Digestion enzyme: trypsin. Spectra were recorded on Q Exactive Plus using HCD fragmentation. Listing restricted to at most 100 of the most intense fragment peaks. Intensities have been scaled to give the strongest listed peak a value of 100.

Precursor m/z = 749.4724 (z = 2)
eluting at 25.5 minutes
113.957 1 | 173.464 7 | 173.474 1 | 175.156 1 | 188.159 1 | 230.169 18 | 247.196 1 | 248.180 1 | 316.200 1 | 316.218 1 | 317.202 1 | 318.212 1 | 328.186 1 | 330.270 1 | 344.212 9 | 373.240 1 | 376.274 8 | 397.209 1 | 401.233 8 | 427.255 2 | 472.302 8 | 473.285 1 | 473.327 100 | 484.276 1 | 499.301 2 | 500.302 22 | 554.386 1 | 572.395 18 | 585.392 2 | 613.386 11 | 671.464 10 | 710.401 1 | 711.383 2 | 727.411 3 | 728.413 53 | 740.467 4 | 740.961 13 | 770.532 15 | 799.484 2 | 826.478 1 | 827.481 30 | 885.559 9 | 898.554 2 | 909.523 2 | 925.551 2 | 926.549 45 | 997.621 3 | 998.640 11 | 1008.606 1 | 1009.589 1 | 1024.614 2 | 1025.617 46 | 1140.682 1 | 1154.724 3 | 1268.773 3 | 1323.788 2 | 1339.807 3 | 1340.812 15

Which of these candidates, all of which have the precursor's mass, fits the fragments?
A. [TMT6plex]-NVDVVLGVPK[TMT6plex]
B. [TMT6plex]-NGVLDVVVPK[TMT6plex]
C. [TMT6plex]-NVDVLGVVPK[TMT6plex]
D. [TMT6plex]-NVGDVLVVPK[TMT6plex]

It's B: [TMT6plex]-NGVLDVVVPK[TMT6plex]. A count of matched b and y ions gives 7 for A, 16 for B, 9 for C and 11 for D.

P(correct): 99%
Explained peaks: [(376.274, "y(1)"), (473.327, "y(2)"), (572.395, "y(3)"), (671.464, "y(4)"), (770.532, "y(5)"), (885.559, "y(6)"), (998.640, "y(7)"), (1154.724, "y(9)"), (344.212, "b(1)"), (401.233, "b(2)"), (500.302, "b(3)"), (613.386, "b(4)"), (728.413, "b(5)"), (827.481, "b(6)"), (926.549, "b(7)"), (1025.617, "b(8)"), (554.386, "y(3)-H2O"), (710.401, "b(5)-H2O"), (711.383, "b(5)-NH3"), (909.523, "b(7)-NH3"), (316.218, "a(1)"), (373.240, "a(2)"), (472.302, "a(3)"), (585.392, "a(4)"), (799.484, "a(6)"), (898.554, "a(7)"), (997.621, "a(8)"), (740.467, "parent-H2O^2"), (740.961, "parent-NH3^2"), (328.186, "internal VLD"), (427.255, "internal VLDV"), (230.169, "intact tag")]